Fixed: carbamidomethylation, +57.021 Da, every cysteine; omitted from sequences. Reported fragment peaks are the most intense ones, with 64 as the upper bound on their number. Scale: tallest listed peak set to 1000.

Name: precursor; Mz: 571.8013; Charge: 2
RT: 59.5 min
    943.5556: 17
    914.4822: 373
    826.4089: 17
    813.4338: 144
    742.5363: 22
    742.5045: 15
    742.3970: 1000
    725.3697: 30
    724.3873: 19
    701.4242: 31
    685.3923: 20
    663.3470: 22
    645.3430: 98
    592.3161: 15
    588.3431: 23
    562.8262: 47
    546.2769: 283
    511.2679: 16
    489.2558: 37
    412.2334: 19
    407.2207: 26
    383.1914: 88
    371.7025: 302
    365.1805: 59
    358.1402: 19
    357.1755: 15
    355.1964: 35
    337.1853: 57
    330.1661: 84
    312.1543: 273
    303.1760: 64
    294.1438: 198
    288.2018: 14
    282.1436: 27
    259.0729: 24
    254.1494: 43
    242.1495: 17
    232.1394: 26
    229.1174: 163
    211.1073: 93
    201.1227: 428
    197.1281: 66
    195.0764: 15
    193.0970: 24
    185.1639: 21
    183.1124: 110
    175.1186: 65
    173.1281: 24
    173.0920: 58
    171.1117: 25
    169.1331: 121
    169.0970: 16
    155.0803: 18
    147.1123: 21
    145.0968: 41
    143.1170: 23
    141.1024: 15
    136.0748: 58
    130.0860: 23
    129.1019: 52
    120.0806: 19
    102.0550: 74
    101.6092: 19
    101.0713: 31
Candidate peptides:
1) EVTAPVGWAGR (secure, 99%)
PTMs: none | Elemental formula: C51H79N15O15 | Monoisotopic mass: 1141.5880 Da | Intensity explained: 77% | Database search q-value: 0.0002 | Order not shown by the fragments: E1-V2
Annotated peaks: 175.1186: y1 | 232.1394: y2 | 303.1760: y3 | 489.2558: y4 | 546.2769: y5 | 645.3430: y6 | 742.3970: y7 | 371.7025: y7^2 | 813.4338: y8 | 407.2207: y8^2 | 914.4822: y9 | 229.1174: b2 | 330.1661: b3 | 725.3697: y7-NH3 | 211.1073: b2-H2O | 312.1543: b3-H2O | 383.1914: b4-H2O | 102.0550: a1 | 201.1227: a2 | 141.1024: AP-CO internal | 145.0968: TA-CO internal | 155.0803: TA-H2O internal | 169.0970: AP internal | 169.1331: PV-CO internal | 173.0920: TA internal | 197.1281: PV internal | 254.1494: PVG internal | 511.2679: PVGWA internal

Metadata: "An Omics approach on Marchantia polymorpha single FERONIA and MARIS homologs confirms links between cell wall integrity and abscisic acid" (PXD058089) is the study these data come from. This sample is of Marchantia polymorpha origin. Experimental condition: run type: fraction series; material: thallus with rhizoids; pooled conditions: Tak-1, Tak-2, Mpfer-1, Mpmri-1; extract: strong cation exchange fractionation; fraction: SCX fraction 6. The digest was prepared with trypsin. Fragment spectra were generated by HCD and measured on Q Exactive Plus.